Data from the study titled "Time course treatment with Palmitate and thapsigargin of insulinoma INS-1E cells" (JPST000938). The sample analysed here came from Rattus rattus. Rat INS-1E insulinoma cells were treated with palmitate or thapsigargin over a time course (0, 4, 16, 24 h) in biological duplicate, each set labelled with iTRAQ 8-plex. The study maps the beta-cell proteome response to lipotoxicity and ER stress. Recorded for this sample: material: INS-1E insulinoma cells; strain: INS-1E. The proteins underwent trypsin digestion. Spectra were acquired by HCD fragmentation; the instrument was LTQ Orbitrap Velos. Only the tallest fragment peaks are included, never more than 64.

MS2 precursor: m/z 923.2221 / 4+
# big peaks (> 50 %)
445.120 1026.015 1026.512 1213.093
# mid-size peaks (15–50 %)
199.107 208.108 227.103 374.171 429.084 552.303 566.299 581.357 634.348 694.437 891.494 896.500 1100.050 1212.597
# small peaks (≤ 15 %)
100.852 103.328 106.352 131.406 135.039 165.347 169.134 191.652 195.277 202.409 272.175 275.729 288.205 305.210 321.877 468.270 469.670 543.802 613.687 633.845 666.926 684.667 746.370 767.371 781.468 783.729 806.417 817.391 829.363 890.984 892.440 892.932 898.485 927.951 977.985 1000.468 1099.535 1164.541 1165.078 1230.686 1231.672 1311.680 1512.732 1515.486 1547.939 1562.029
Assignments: y2 at 288.205, y14++ at 892.440, y15++ at 927.951, y17++ at 1026.015, y18++ at 1099.535, y20++ at 1212.597, b1 at 468.270, b2 at 581.357, b3 at 694.437, b4 at 781.468, b5 at 896.500, internal-PEF at 374.171, tag ion at 305.210, y14++ isotope at 892.932, y17++ isotope at 1026.512, y20++ isotope at 1213.093
Putative peptide: (itraq8)-YILSDSSPVPEFPVAYLTSENRDVW(diox)AELR
Reliability: very low, 30%
Other possibilities: none found